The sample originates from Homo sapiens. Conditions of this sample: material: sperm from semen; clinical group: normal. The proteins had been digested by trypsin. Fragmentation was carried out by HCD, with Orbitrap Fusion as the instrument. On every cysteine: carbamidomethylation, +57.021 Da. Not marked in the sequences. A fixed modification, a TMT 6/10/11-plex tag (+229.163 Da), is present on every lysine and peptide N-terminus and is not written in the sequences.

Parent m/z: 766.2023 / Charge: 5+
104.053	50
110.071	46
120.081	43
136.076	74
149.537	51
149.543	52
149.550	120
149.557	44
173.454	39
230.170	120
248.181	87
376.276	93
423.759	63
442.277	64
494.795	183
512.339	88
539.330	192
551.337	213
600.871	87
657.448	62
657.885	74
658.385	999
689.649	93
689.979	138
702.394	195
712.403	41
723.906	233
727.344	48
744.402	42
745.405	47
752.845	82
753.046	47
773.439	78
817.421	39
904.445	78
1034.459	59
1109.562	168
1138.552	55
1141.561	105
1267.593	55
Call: KSGDAAIVDMVPGKPM[Oxidation]CVESFSDYPPLGR
Match confidence: 75%
Next best: KSGDAAIVDMVP[Oxidation]GKPMCVESFSDYPPLGR (confidence 25%)
The site of the modification is ambiguous.
Neutral mass: 3825.975 Da
Annotation, assuming the first: 442.277 = y4, 539.330 = y5, 702.394 = y6, 817.421 = y7, 904.445 = y8, 1138.552 = y10, 1267.593 = y11, 1141.561 = y18^2+, 423.759 = b4^2+, 494.795 = b6^2+, 551.337 = b7^2+, 600.871 = b8^2+, 658.385 = b9^2+, 723.906 = b10^2+, 773.439 = b11^2+, 1109.562 = y18-CH4SO^2+, 512.339 = internal-PGK, 104.053 = immonium M, 120.081 = immonium F, 136.076 = immonium Y, 230.170 = tag ion